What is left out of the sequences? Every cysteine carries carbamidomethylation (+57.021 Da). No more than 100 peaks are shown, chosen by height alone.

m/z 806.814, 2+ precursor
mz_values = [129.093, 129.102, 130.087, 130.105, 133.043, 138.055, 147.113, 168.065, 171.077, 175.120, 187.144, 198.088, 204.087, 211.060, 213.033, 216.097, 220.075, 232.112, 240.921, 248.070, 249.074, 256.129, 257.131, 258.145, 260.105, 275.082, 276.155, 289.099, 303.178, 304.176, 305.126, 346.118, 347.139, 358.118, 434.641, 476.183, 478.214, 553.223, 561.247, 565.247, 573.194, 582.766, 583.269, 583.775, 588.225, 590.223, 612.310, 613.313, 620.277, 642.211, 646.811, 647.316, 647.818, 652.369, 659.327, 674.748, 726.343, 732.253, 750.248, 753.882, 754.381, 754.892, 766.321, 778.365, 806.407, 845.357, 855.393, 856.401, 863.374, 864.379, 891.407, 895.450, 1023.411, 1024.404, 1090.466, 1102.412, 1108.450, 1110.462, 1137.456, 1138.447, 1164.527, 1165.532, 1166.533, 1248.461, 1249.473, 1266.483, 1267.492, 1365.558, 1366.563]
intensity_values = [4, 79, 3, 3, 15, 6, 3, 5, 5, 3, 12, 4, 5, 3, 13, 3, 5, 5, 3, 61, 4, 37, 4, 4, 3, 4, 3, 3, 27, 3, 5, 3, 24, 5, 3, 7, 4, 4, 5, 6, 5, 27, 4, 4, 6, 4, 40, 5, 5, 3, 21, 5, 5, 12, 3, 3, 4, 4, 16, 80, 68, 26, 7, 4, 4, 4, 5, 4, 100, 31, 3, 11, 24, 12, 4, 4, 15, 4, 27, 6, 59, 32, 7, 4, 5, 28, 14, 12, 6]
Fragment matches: 129.10 is y1-H2O; 130.09 is y1-NH3; 130.11 is y1-H2O M+1; 133.04 is imm C(cam); 147.11 is y1; 220.08 is a2; 248.07 is b2; 249.07 is b2 M+1; 258.15 is y2-H2O; 276.16 is y2; 347.14 is b3; 476.18 is b4; 478.21 is y4; 565.25 is y5; 573.19 is b5-NH3; 588.23 is int PSNSSD; 590.22 is b5; 732.25 is b6-H2O; 750.25 is b6; 766.32 is y7; 845.36 is y8-H2O; 863.37 is y8; 864.38 is y8 M+1; 1023.41 is y9; 1137.46 is y10; 1249.47 is y11-NH3; 1266.48 is y11; 1267.49 is y11 M+1; 1365.56 is y12; 1366.56 is y12 M+1
Matches:
1. SCVENCPSNSSDEK 0.99
Protein match: VSP (GL50803_00137606, A0A644F6X8) | Protein's organism: Giardia intestinalis | Residues the ladder does not order: S1-C2, S8-N9, S11-D12

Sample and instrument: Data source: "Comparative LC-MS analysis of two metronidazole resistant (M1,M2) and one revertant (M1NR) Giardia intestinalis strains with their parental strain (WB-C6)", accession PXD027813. Biological source: Giardia lamblia ATCC 50803. Trophozoites grown to 80% confluence in TYI-S-33, PBS-washed pellets lysed in octyl glucopyranoside/6 M urea, reduced, alkylated, on-filter trypsin digest; label-free 150 min C18 reversed-phase gradient on Q Exactive Plus Orbitrap. Sample conditions: material: trophozoite cells; medium: TYI-S-33; strain: WB-C6; genotype: parental, metronidazole sensitive. Protease for the digest: trypsin. Fragmentation: HCD; instrument: Q Exactive Plus.